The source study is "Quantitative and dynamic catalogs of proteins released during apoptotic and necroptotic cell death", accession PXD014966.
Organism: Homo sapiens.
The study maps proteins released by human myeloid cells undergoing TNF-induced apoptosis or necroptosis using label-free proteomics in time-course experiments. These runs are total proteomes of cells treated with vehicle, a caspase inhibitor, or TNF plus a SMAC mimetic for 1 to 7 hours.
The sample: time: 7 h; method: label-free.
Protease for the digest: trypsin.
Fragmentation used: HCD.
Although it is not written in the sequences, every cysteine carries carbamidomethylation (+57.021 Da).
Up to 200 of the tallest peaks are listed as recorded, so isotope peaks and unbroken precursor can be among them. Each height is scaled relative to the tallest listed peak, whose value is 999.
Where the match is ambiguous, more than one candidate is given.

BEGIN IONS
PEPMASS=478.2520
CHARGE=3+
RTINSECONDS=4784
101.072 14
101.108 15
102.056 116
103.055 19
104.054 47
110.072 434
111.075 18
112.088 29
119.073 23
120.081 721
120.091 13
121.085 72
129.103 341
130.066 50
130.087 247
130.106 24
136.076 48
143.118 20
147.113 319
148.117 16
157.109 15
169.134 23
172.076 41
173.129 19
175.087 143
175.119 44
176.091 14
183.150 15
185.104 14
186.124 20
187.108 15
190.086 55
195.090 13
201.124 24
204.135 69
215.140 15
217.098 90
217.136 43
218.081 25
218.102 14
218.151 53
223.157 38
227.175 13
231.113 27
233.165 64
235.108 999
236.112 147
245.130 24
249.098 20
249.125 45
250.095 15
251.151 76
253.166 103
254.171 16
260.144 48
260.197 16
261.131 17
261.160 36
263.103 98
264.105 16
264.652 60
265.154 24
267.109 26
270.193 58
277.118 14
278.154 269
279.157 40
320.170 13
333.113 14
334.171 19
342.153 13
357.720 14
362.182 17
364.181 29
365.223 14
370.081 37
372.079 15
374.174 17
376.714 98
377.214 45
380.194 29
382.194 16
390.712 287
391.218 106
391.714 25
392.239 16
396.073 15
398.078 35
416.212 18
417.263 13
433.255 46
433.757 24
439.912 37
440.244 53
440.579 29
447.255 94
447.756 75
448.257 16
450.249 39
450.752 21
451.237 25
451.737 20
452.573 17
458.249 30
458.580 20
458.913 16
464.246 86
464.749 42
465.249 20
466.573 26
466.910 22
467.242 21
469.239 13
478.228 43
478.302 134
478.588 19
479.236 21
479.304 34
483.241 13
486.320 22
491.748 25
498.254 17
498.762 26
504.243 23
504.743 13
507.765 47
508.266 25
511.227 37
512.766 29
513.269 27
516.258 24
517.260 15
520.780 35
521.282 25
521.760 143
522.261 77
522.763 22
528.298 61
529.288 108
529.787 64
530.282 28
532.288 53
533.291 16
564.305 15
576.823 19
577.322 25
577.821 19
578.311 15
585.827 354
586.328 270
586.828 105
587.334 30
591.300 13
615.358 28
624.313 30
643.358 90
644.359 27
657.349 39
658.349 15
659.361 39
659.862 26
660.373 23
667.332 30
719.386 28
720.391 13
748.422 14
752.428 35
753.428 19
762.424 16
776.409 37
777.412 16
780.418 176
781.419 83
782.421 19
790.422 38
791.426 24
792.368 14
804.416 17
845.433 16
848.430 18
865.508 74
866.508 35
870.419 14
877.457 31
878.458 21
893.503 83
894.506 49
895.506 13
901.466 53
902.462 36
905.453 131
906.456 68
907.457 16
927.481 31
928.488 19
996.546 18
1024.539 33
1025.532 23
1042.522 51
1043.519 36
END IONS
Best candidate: DFLRPFEHIMK, confident
PTMs: none
Theoretical neutral mass: 1431.7333 Da
Matched intensity: 61%
Bonds covered: 10 of 10
Observed mass: 1431.734 Da
Interpreted peaks: imm(K) = 101.108; imm(E) = 102.056; imm(M) = 104.054; imm(H) = 110.072; imm(H) iso1 = 111.075; imm(R-NH3) = 112.088; imm(F) = 120.081; imm(F) iso1 = 121.085; y(1)-H2O = 129.103; y(1)-NH3 = 130.087; y(1)-H2O iso1 = 130.106; y(1) = 147.113; y(1) iso1 = 148.117; internal PF-CO = 217.136; internal HI-CO = 223.157; internal FL-CO = 233.165; a(2) = 235.108; a(2) iso1 = 236.112; internal PF = 245.130; internal EH-H2O = 249.098; internal FE-CO = 249.125; internal HI = 251.151; y(2)-H2O = 260.144; y(2)-NH3 = 261.131; internal FL = 261.160; b(2) = 263.103; b(2) iso1 = 264.105; y(4)^2 = 264.652; y(4)^2 iso1 = 265.154; internal EH = 267.109; internal LR = 270.193; internal FE = 277.118; y(2) = 278.154; y(2) iso1 = 279.157; y(5)-H2O^2 = 320.170; internal PFE = 374.174; b(6)-NH3^2 = 380.194; internal HIM = 382.194; internal FLR = 417.263; y(10)^3 = 439.912; y(10)^3 iso1 = 440.244; y(10)^3 iso2 = 440.579; y(7)^2 = 451.237; y(7)^2 iso1 = 451.737; internal PFEH = 511.227; b(8)^2 = 521.760; b(8)^2 iso1 = 522.261; b(8)^2 iso2 = 522.763; y(4) = 528.298; y(8)^2 = 529.288; y(8)^2 iso1 = 529.787; b(4) = 532.288; b(4) iso1 = 533.291; y(9)-H2O^2 = 576.823; y(9)-H2O^2 iso1 = 577.322; y(9)-H2O^2 iso2 = 577.821; y(9)^2 = 585.827; y(9)^2 iso1 = 586.328; y(9)^2 iso2 = 586.828; y(9)^2 iso3 = 587.334; internal PFEHI = 624.313; y(10)^2 = 659.361; y(10)^2 iso1 = 659.862; b(6) = 776.409; b(6) iso1 = 777.412; y(6) = 804.416; a(7) = 877.457; a(7) iso1 = 878.458; y(7) = 901.466; y(7) iso1 = 902.462; b(7) = 905.453; b(7) iso1 = 906.456; b(7) iso2 = 907.457; b(8) = 1042.522; b(8) iso1 = 1043.519